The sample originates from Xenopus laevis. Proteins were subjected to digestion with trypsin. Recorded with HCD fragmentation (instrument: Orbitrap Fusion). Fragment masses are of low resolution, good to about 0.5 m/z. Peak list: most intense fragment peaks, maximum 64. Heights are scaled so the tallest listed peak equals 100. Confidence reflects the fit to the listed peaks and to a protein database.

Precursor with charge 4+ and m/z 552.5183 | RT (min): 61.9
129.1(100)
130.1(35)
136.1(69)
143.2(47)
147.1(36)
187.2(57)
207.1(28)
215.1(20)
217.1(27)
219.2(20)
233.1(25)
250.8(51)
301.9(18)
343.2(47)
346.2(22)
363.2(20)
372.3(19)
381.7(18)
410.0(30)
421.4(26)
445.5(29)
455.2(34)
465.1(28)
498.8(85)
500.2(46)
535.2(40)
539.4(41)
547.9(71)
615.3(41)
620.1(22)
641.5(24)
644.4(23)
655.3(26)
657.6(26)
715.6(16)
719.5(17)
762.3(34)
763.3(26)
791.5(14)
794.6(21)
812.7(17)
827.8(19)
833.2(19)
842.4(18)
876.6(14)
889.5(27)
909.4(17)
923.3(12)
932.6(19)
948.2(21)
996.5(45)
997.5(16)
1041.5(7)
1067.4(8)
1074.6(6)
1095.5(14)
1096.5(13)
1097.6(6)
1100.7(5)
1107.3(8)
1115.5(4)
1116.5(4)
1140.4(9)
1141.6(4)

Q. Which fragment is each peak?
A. 363.2 -> y3 | 500.2 -> y4 | 250.8 -> y4(2+) | 615.3 -> y5 | 762.3 -> y6 | 381.7 -> y6(2+) | 909.4 -> y7 | 996.5 -> y8 | 498.8 -> y8(2+) | 1095.5 -> y9 | 794.6 -> y13(2+) | 923.3 -> b15(2+) | 346.2 -> y3-17 | 997.5 -> y8+i

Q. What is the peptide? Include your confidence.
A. QQILHSEEFVSFFDHSTR
Reliability: high, 99%
Alternatives: none found

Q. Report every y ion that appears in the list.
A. y3, y4, y5, y6, y7, y8, y9 and y13.

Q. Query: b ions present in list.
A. b15.

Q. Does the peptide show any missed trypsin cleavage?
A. No missed cleavages.